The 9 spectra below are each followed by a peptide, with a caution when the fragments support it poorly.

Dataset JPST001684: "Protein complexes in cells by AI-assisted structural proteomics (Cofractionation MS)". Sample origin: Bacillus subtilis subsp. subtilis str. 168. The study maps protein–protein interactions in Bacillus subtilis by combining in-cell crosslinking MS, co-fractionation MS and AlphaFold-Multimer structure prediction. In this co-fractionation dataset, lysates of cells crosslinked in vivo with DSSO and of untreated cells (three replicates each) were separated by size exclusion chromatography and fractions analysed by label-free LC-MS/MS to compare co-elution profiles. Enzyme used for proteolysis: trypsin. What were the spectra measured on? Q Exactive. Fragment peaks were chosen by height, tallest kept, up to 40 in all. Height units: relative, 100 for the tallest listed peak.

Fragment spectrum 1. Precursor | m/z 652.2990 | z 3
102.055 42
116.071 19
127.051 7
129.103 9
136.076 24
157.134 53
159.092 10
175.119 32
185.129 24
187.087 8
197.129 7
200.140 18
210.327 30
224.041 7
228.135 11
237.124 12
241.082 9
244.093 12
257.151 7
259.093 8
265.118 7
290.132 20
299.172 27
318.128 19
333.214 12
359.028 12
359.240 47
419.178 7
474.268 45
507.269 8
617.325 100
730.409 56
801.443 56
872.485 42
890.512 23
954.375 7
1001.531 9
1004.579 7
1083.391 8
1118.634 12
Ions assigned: 175.119 (y1 +R) | 359.240 (y3 +AL) | 474.268 (y4 +D) | 617.325 (y5 +E(+14.02)) | 730.409 (y6 +I) | 801.443 (y7 +A) | 872.485 (y8 +A) | 1001.531 (y9 +E) | 318.128 (b2 +MW) | 419.178 (b3 +T) | 954.375 (b7) | 290.132 (a2) | 157.134 (internal-AI-CO) | 185.129 (internal-AI) | 237.124 (internal-TY-CO) | 241.082 (internal-EE-H2O) | 244.093 (internal-EN) | 257.151 (internal-IE(+14.02)) | 259.093 (internal-EE) | 265.118 (internal-TY) | 102.055 (immonium E) | 136.076 (immonium Y) | 159.092 (immonium W)
First choice: MWTYENEEAAIE(+14.02)DALR
Est. probability: 90%
Competing matches: none
Intensity explained: 74%; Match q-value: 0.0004; Protein's organism: Bacillus subtilis

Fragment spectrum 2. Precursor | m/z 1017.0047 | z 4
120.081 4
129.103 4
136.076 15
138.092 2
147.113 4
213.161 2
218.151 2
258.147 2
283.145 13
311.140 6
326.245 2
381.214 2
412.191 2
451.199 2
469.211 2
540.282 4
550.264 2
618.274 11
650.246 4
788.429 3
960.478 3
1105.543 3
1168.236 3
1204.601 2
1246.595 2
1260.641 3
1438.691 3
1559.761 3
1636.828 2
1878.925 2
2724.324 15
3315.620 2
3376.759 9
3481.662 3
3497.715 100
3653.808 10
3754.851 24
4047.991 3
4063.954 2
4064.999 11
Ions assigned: none
First choice: not identified

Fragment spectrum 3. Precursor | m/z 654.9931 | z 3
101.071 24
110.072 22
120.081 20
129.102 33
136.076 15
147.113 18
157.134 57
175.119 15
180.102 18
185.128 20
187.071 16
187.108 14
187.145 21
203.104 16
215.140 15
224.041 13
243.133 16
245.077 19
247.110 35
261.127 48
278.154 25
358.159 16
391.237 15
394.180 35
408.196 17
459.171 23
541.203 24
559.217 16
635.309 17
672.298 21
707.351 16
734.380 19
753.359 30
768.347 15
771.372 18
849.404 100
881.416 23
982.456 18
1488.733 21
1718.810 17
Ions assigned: 147.113 (y1 +K) | 278.154 (y2 +M) | 391.237 (y3 +L) | 635.309 (y5 +DE) | 734.380 (y6 +V) | 849.404 (y7 +D) | 559.217 (b4) | 672.298 (b5 +I) | 771.372 (b6 +V) | 129.102 (y1-H2O) | 261.127 (y2-NH3) | 541.203 (b4-H2O) | 753.359 (b6-H2O) | 881.416 (b7-H2O) | 982.456 (b8-H2O) | 187.145 (internal-TI-CO) | 215.140 (internal-TI) | 243.133 (internal-EL) | 245.077 (internal-DE) | 358.159 (internal-DEL) | 459.171 (internal-DVDE) | 101.071 (immonium Q) | 110.072 (immonium H) | 136.076 (immonium Y)
First choice: EYEHIVQTIDVDELMK picked at isotope +1
Est. probability: 99%
Competing matches: none
Intensity explained: 64%; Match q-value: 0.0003; Protein's organism: Bacillus subtilis

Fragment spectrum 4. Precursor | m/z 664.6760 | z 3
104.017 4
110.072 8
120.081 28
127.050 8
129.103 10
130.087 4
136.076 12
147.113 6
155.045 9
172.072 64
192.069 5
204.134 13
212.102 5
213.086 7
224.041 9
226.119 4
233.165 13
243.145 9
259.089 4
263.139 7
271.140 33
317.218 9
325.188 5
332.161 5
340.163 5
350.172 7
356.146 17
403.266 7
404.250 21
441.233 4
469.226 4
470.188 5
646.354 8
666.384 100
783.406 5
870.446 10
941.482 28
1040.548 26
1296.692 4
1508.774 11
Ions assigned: 403.266 (y3 +TLR(+14.02)) | 646.354 (y6 +GAD) | 783.406 (y7 +H) | 870.446 (y8 +S) | 941.482 (y9 +A) | 1040.548 (y10 +V) | 1296.692 (y12 +E(+14.02)I) | 1508.774 (y14 +PD) | 172.072 (b2 +GN) | 271.140 (b3 +V) | 155.045 (b2-NH3) | 243.145 (a3) | 212.102 (internal-NP) | 213.086 (internal-PD) | 356.146 (internal-PDE(+14.02)) | 470.188 (internal-NPDE(+14.02)) | 110.072 (immonium H)
First choice: GNVVNPDE(+14.02)IVASHGADTLR(+14.02)
Est. probability: 60%
Competing matches: GNVVNPDE(+14.02)IVASHGAD(+14.02)TLR 20%; GNVVNPD(+14.02)EIVASHGADTLR(+14.02) 5%
Protein's organism: Bacillus subtilis

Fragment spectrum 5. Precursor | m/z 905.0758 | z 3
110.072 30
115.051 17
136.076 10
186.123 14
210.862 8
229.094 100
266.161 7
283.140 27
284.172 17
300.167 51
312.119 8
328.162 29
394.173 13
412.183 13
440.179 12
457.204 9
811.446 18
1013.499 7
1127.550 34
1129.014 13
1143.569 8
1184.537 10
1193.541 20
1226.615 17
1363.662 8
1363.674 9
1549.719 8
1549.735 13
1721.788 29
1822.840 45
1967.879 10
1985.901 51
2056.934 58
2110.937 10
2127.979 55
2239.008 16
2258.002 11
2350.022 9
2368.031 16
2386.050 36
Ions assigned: 284.172 (y2 +HK) | 811.446 (y7) | 1013.499 (y9 +SD) | 1127.550 (y10 +N) | 1226.615 (y11 +V) | 1363.674 (y12 +H) | 1549.735 (y14 +GE) | 1721.788 (y16 +GD) | 1822.840 (y17 +T) | 1985.901 (y18 +Y) | 2056.934 (y19 +A) | 2127.979 (y20 +A) | 1129.014 (y21++ +E) | 2386.050 (y22 +E) | 1193.541 (y22++) | 115.051 (b2 +GG) | 229.094 (b3 +N) | 328.162 (b4 +V) | 457.204 (b5 +E) | 266.161 (y2-H2O) | 1967.879 (y18-H2O) | 2110.937 (y20-NH3) | 2239.008 (y21-H2O) | 2368.031 (y22-H2O) | 1184.537 (y22-H2O++) | 440.179 (b5-NH3) | 300.167 (a4) | 110.072 (immonium H) | 136.076 (immonium Y)
First choice: GGNVEEAAYTGDGEHVNSDFLN(-17.03)GLHK
Est. probability: 70%
Competing matches: none

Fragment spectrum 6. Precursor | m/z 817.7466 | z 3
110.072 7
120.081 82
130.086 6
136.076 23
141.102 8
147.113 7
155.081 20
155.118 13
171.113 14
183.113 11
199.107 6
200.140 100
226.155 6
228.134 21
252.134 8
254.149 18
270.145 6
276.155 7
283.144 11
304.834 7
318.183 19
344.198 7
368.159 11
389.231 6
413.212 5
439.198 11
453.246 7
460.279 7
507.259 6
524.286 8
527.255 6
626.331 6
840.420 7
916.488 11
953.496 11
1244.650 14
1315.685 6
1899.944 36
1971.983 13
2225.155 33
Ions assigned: 147.113 (y1 +K) | 276.155 (y2 +E) | 460.279 (y4 +AL) | 916.488 (y8) | 1244.650 (y11 +SQI) | 1315.685 (y12 +A) | 1899.944 (y18) | 171.113 (b2 +LG) | 318.183 (b3 +F) | 130.086 (y1-NH3) | 252.134 (internal-APT-H2O) | 270.145 (internal-APT) | 368.159 (internal-GFY) | 439.198 (internal-GFYA) | 110.072 (immonium H) | 120.081 (immonium F) | 136.076 (immonium Y)
First choice: LGFYAPTAGQ(+0.98)EASQIATHFALEK
Est. probability: 70%
Competing matches: LGFYAPTAGQEASQIATHFALEK picked at isotope +1 10%

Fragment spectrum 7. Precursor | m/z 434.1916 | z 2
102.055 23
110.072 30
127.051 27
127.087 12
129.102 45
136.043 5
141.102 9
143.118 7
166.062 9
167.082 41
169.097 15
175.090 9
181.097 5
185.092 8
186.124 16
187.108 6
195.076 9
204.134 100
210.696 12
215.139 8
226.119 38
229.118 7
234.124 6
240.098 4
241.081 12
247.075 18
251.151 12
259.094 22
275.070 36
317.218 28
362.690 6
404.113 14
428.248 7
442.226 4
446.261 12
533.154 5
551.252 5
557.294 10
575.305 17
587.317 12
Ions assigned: 204.134 (y2 +GK) | 317.218 (y3 +I) | 446.261 (y4 +E) | 575.305 (y5 +E) | 129.102 (y1-H2O) | 186.124 (y2-H2O) | 187.108 (y2-NH3) | 428.248 (y4-H2O) | 557.294 (y5-H2O) | 275.070 (b2-H2O) | 404.113 (b3-H2O) | 533.154 (b4-H2O) | 102.055 (a1)
First choice: EM(+31.99)EEIGK
Est. probability: 90%
Competing matches: none
Intensity explained: 48%; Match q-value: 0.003; Protein's organism: Bacillus subtilis

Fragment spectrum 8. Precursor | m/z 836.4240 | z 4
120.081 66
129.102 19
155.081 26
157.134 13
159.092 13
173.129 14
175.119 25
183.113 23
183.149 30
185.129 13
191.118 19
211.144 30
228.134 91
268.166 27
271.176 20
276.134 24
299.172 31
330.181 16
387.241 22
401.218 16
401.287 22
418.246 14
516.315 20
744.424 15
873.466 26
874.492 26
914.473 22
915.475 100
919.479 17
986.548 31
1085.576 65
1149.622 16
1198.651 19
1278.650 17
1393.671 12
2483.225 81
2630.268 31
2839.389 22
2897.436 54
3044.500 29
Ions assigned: 175.119 (y1 +R) | 401.287 (y3 +LL) | 516.315 (y4 +D) | 744.424 (y6 +ID) | 873.466 (y7 +E) | 986.548 (y8 +I) | 1149.622 (y9 +Y) | 1278.650 (y10 +E) | 1393.671 (y11 +D) | 2483.225 (y21) | 2630.268 (y22 +F) | 2897.436 (y25 +GPL) | 3044.500 (y26 +F) | 228.134 (b3 +AGV) | 299.172 (b4 +A) | 271.176 (y2-NH3) | 155.081 (internal-GP) | 183.149 (internal-PL-CO) | 211.144 (internal-PL) | 268.166 (internal-GPL) | 276.134 (internal-AFG) | 120.081 (immonium F)
First choice: AGVAFGPLFP(+15.99)GRPDSAHQKDEYIEIDDLLR
Est. probability: 25%
Competing matches: AGVAFGPLFPGRPDSAH(+15.99)QKDEYIEIDDLLR 10%

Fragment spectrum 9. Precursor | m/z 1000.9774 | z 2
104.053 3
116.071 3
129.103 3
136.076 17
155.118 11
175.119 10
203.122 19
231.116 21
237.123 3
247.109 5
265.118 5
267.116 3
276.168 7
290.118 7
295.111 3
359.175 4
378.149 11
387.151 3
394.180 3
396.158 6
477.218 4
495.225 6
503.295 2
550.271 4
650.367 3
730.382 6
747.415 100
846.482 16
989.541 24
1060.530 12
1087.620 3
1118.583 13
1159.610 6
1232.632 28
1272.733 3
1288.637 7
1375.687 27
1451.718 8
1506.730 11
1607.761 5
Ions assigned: 175.119 (y1 +R) | 276.168 (y2 +T) | 503.295 (y4 +NI) | 650.367 (y5 +F) | 747.415 (y6 +P) | 846.482 (y7 +V) | 989.541 (y8 +E(+14.02)) | 1118.583 (y9 +E) | 1232.632 (y10 +N) | 1375.687 (y11 +E(+14.02)) | 1506.730 (y12 +M) | 1607.761 (y13 +T) | 231.116 (b2 +VM) | 394.180 (b3 +Y) | 495.225 (b4 +T) | 730.382 (y6-NH3) | 477.218 (b4-H2O) | 203.122 (a2) | 237.123 (internal-YT-CO) | 247.109 (internal-YT-H2O) | 265.118 (internal-YT) | 267.116 (internal-MY-CO) | 295.111 (internal-MY) | 378.149 (internal-MYT-H2O) | 387.151 (internal-E(+14.02)NE) | 396.158 (internal-MYT) | 104.053 (immonium M) | 136.076 (immonium Y)
First choice: VMYTME(+14.02)NEE(+14.02)VPFNITR
Est. probability: 90%
Competing matches: none
Intensity explained: 84%; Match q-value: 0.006; Protein's organism: Bacillus subtilis